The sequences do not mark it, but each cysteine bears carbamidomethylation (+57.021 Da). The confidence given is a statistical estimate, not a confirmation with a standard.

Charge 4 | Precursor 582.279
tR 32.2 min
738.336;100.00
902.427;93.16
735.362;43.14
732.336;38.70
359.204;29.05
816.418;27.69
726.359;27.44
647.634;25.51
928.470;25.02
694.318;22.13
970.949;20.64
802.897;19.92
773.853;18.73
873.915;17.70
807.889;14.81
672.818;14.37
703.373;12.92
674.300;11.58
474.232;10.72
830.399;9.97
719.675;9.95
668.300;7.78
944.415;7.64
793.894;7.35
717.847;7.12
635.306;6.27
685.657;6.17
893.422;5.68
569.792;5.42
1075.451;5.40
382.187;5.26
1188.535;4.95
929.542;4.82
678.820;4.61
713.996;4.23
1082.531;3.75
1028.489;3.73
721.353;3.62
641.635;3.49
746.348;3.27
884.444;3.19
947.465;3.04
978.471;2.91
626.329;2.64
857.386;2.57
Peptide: IGTNHGSLSDRIMSYYGDSPR (99%)
Calculated monoisotopic mass: 2325.0808 Da | Matched intensity: 70% | Bond coverage: 15 of 20 | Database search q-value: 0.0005
Annotation: {"359.204": "y3", "382.187": "b8-NH3++", "474.232": "y4", "569.792": "b11++", "626.329": "b12++", "647.634": "y17+++", "672.818": "y11++", "685.657": "b19+++", "694.318": "y6", "726.359": "b14-H2O++", "735.362": "b14++", "738.336": "y20+++", "773.853": "y13++", "807.889": "b15-H2O++", "830.399": "y14++", "857.386": "y7", "873.915": "y15++", "893.422": "y16-H2O++", "902.427": "y16++", "944.415": "y8", "970.949": "y17++", "1075.451": "y9", "1188.535": "y10"}

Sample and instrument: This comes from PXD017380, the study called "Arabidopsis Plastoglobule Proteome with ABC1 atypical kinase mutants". This sample is of Arabidopsis thaliana origin. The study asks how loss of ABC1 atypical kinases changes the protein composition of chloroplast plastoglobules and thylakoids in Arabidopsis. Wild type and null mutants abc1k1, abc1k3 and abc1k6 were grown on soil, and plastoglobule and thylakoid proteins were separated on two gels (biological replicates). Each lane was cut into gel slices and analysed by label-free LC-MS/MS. Experimental condition: strain: Col-0; time: 2.5 weeks growth; medium: soil, 16 hour photoperiod. The proteins were cleaved with trypsin. Mass spectrometer used: Q Exactive.